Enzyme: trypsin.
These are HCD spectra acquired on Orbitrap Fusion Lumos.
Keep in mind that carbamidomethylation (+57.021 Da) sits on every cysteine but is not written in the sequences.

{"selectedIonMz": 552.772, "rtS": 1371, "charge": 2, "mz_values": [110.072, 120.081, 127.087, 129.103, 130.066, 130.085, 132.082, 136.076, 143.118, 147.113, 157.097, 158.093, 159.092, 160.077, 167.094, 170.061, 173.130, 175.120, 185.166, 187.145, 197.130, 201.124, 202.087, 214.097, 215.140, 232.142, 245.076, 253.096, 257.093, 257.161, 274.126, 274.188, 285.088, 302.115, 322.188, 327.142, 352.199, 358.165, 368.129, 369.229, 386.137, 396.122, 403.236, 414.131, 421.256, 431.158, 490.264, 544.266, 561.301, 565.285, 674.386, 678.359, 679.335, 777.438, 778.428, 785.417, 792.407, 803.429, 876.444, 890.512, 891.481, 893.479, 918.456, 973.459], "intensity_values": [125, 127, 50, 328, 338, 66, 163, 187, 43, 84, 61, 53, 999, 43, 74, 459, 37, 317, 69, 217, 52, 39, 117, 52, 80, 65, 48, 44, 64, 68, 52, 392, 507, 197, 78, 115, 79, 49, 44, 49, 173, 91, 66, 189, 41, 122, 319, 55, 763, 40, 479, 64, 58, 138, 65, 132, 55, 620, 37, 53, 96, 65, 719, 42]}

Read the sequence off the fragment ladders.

Taking the precursor at m/z 552.772 with its charge of 2+, we get a neutral mass of 1103.529 Da.

y ladder (C-terminus first), start = water + proton (19.018):
y1 175.120: +156.102 = R
y2 274.188: +99.068 = V
y3 403.236: +129.048 = E
y4 490.264: +87.028 = S
y5 561.301: +71.037 = A
y6 674.386: +113.085 = L/I
y7 803.429: +129.043 = E
y8 918.456: +115.027 = D
MH+ - last y ion: 186.08 = W

b series, read from the N-terminus, starting from a proton (1.007):
b2 302.115: +301.108 = a gap (could be D + W, in either order)
b3 431.158: +129.043 = E

This spectrum was matched to WDELASEVR, which has a computed mass of 1103.525 Da. The mass differences alone cannot distinguish L from I.

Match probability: 99%
Peak annotations:
mz,ion
175.120,y1
274.188,y2
403.236,y3
490.264,y4
561.301,y5
674.386,y6
803.429,y7
918.456,y8
302.115,b2
431.158,b3
158.093,y1-NH3
257.161,y2-NH3
785.417,y7-H2O
245.076,int. DE
358.165,int. DEL
159.092,imm(W)